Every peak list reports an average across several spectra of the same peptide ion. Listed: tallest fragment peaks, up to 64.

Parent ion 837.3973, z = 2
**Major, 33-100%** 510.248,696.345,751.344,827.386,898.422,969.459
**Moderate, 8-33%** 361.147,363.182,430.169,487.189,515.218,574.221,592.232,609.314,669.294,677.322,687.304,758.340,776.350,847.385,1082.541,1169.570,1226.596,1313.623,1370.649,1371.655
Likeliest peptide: ATMGSGSLAAMSVFESK
Confidence: 0.99
Modified residues: none
Elemental formula: C70H116N18O25S2
Backbone bonds with an ion: 13 of 16
Stretches of unproven order: A1-T2, E15-K17
Annotated peaks: 361.15 b(4) | 363.18 y(3) | 430.17 b(5)-H2O | 487.19 b(6)-H2O | 510.25 y(4) | 574.22 b(7)-H2O | 592.23 b(7) | 609.31 y(5) | 687.30 b(8)-H2O | 696.35 y(6) | 751.34 y(15)(2+) | 758.34 b(9)-H2O | 776.35 b(9) | 827.39 y(7) | 847.39 b(10) | 898.42 y(8) | 969.46 y(9) | 1082.54 y(10) | 1169.57 y(11) | 1226.60 y(12) | 1313.62 y(13) | 1370.65 y(14) | 1371.66 y(14) iso1

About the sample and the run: This sample is of Zea mays origin. Fragmentation by CID.